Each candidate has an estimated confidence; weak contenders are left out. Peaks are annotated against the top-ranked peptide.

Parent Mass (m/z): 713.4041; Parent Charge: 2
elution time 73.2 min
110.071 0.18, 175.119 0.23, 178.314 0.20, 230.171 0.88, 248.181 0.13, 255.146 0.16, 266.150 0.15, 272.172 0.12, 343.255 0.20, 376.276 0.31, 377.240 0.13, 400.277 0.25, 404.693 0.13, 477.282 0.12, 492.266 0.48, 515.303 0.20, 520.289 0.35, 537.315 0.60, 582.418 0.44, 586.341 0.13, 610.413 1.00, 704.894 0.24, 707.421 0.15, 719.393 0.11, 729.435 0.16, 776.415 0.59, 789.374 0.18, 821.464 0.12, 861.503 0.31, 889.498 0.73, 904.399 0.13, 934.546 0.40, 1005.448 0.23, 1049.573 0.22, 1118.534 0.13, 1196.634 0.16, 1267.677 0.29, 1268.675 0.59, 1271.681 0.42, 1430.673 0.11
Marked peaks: y1+ +R = 175.119, y2+ +P = 272.172, y5+ +PPA = 537.315, y7+ +GI = 707.421, y8+ +N = 821.464, y9+ +L = 934.546, y10+ +D = 1049.573, b1+ +(+229.16)-F = 377.240, b2+ +D = 492.266, b4+ +LN = 719.393, b5+ +G = 776.415, b6+ +I = 889.498, y2-NH3+ = 255.146, y5-NH3+ = 520.289, a6+ = 861.503, precursor-NH3++ = 704.894, int PPA = 266.150, whole tag = 230.171
Assignment: (+229.16)-FDLNGIPPAPR 99%
Mods: a TMT 6/10/11-plex tag on the N-terminus
Theoretical neutral mass: 1424.7979 Da
Precursor error: -3.0 ppm
Matched intensity: 51%
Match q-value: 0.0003
Neutral mass: 1424.794 Da

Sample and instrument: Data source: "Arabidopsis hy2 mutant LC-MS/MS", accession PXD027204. In terms of species, the sample is from Arabidopsis thaliana. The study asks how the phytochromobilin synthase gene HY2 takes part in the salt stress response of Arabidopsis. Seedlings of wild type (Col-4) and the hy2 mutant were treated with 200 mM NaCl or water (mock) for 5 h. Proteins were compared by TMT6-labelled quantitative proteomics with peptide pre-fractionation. Conditions of this sample: strain: Col-4; material: seedlings; genotype: wild type; medium: half-strength Murashige and Skoog, 1% sucrose, agar; fraction: 5. Proteolysis: trypsin. Acquisition details: instrument Orbitrap Fusion Lumos, fragmentation HCD.